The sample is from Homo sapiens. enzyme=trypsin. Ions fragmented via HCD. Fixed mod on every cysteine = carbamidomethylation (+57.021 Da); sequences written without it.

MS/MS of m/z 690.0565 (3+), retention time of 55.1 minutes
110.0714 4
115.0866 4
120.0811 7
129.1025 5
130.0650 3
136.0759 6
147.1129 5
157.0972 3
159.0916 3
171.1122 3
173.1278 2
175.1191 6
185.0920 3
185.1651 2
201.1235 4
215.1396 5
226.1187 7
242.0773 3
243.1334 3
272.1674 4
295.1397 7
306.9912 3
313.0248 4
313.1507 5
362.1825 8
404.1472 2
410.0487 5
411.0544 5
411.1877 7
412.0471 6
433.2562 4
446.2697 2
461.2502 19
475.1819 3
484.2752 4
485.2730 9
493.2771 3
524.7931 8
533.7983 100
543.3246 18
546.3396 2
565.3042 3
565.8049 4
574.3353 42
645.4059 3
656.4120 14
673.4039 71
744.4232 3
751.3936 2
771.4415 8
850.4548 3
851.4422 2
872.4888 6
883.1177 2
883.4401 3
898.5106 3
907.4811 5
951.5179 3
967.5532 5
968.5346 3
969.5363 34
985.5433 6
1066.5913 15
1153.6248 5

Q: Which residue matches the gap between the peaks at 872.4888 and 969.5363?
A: The residue mass of proline (P) is 97.0528, which matches the gap of 97.0475.

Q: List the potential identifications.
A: QLHVLVPQSPPTDLPGLTR (99%)

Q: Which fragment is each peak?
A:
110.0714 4 imm H
115.0866 4 ?
120.0811 7 ?
129.1025 5 ?
130.0650 3 ?
136.0759 6 ?
147.1129 5 ?
157.0972 3 internal SP-CO
159.0916 3 ?
171.1122 3 internal GL
173.1278 2 ?
175.1191 6 y1+
185.0920 3 internal SP
185.1651 2 ?
201.1235 4 ?
215.1396 5 internal LT
226.1187 7 internal PQ
242.0773 3 ?
243.1334 3 ?
272.1674 4 y5++
295.1397 7 internal PQS-H2O
306.9912 3 ?
313.0248 4 ?
313.1507 5 internal PQS
362.1825 8 b3-NH3+
404.1472 2 ?
410.0487 5 ?
411.0544 5 ?
411.1877 7 internal PPTD
412.0471 6 ?
433.2562 4 ?
446.2697 2 y4+
461.2502 19 b4-NH3+
475.1819 3 ?
484.2752 4 ?
485.2730 9 y9++
493.2771 3 b9-NH3++
524.7931 8 y10-H2O++
533.7983 100 y10++
543.3246 18 y5+
546.3396 2 ?
565.3042 3 ?
565.8049 4 ?
574.3353 42 b5-NH3+
645.4059 3 ?
656.4120 14 y6+
673.4039 71 b6-NH3+
744.4232 3 ?
751.3936 2 ?
771.4415 8 y7+
850.4548 3 ?
851.4422 2 ?
872.4888 6 y8+
883.1177 2 ?
883.4401 3 ?
898.5106 3 b8-NH3+
907.4811 5 ?
951.5179 3 y9-H2O+
967.5532 5 ?
968.5346 3 ?
969.5363 34 y9+
985.5433 6 b9-NH3+
1066.5913 15 y10+
1153.6248 5 y11+